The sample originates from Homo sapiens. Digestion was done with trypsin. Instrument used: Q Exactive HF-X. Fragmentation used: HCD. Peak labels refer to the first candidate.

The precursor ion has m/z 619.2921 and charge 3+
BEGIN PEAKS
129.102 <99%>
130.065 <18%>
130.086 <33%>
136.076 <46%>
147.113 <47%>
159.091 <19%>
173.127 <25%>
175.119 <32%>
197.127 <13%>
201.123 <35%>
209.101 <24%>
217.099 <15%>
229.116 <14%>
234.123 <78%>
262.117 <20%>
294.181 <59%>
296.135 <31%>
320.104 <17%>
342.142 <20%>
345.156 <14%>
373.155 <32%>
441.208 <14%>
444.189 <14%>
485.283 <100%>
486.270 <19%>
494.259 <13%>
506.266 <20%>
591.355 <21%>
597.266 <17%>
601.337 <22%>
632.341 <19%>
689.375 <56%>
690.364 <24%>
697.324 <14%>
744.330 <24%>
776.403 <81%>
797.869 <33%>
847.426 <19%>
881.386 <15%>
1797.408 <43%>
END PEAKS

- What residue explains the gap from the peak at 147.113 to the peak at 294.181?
  The observed gap, 147.068, agrees with the residue mass of phenylalanine (F), 147.068.

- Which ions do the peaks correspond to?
  147.11 (y1) | 294.18 (y2) | 494.26 (y4) | 597.27 (y5) | 744.33 (y6) | 881.39 (y7) | 441.21 (y7 2+) | 797.87 (y13 2+) | 262.12 (b2) | 129.10 (y1-H2O) | 130.09 (y1-NH3) | 234.12 (a2)

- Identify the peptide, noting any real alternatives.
  * NFDEKLVEHFCAEFK | almost certain